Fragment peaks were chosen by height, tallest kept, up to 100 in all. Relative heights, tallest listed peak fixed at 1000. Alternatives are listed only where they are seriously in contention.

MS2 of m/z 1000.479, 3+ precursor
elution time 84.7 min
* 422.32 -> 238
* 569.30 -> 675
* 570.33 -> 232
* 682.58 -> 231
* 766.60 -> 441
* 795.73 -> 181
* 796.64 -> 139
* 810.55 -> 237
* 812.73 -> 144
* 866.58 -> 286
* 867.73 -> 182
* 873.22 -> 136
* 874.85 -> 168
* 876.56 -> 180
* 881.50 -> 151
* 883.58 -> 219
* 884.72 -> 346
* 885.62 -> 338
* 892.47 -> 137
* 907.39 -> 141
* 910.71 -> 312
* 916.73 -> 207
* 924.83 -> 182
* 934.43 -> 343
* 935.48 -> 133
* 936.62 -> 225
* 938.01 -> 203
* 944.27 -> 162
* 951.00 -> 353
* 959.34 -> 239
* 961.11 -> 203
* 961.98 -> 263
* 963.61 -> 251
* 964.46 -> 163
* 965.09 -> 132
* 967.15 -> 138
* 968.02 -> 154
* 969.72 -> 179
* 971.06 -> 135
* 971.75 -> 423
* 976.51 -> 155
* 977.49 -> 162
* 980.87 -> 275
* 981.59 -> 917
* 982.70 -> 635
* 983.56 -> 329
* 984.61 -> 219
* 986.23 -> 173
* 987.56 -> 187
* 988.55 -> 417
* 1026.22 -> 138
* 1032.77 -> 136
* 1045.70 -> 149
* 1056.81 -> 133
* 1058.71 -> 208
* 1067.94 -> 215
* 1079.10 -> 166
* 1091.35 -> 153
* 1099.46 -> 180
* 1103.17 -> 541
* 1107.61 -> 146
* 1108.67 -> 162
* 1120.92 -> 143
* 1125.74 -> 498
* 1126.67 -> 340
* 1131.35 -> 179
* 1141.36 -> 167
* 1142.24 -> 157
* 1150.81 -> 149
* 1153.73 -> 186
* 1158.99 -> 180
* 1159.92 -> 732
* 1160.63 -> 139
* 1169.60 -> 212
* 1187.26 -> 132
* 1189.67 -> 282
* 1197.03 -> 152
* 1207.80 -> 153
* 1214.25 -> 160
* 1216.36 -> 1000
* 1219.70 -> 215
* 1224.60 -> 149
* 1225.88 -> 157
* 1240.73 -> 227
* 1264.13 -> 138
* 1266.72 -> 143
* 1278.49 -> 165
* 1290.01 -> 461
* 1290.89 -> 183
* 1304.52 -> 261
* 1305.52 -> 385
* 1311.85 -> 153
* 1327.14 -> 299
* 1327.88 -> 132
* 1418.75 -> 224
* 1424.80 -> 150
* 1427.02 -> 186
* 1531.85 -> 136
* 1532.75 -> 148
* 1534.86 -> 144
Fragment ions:
| m/z | ion |
|---|---|
| 422.32 | y3 |
| 569.30 | y4 |
| 570.33 | y4 13C |
| 682.58 | y5 |
| 766.60 | b13²⁺ |
| 795.73 | y6 |
| 866.58 | b7 |
| 867.73 | b7 13C |
| 881.50 | b15²⁺ |
| 910.71 | y7 |
| 938.01 | b16²⁺ |
| 963.61 | b8-H2O |
| 964.46 | b8-H2O 13C |
| 981.59 | b8 |
| 982.70 | b8 13C |
| 1045.70 | b18²⁺ |
| 1067.94 | y18²⁺ |
| 1103.17 | b19²⁺ |
| 1108.67 | y9-NH3 |
| 1125.74 | y9 |
| 1126.67 | y9 13C |
| 1141.36 | y19²⁺ |
| 1159.92 | b20²⁺ |
| 1216.36 | b21²⁺ |
| 1290.01 | b22²⁺ |
| 1418.75 | b12 |
| 1531.85 | b13 |
| 1532.75 | b13 13C |
Rank 1: IISFEEM(ox)DPPENIDDIQSDLIFFQK [99%]
Calculated monoisotopic mass: 2998.4158 Da
Matched intensity: 41%
Bonds covered: 12 of 24
Protein's organism: Mus musculus
Residues the ladder does not order: I1-E6, P9-N12, Q17-S18, F23-K25

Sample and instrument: Species of origin: Mus musculus. The sample: run type: fraction series; material: brain; extract: whole proteome, in-gel tryptic digest; fraction: 11. Protease used: trypsin. How were the spectra acquired? On LTQ Orbitrap, using CID. The fragment scans are low resolution (about ±0.5 m/z).